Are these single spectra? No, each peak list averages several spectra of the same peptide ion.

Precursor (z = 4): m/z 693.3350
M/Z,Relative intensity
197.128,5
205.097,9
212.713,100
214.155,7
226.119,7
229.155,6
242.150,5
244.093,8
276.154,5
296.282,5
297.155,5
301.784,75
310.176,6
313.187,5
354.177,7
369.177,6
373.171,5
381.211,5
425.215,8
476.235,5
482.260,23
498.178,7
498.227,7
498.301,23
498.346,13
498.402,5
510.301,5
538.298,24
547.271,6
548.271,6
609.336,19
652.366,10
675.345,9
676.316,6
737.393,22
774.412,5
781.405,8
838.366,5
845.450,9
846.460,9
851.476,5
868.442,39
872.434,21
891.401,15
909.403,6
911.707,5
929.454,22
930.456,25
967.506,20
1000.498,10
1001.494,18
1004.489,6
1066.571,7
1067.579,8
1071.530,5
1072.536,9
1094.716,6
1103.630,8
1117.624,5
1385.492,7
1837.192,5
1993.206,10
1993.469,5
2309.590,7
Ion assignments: 310.176 is y(2) | 381.211 is y(3) | 482.260 is y(4) | 652.366 is y(6) | 781.405 is y(7) | 868.442 is y(8) | 967.506 is y(9) | 1066.571 is y(10) | 354.177 is b(4) | 425.215 is b(5) | 538.298 is b(6) | 609.336 is b(7) | 510.301 is a(6) | 297.155 is internal PQA | 1067.579 is y(10) M+1
Best hit: GPQAALAEIS[+79.9663]GLDANSEVVSEAVTAYK
P(correct): 0.65
Close rivals: GPQAALAEISGLDANS[+79.9663]EVVSEAVTAYK - 0.35
The doubt is over which residue is modified.

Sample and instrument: Sample from Escherichia coli. Precursor fragmentation: HCD.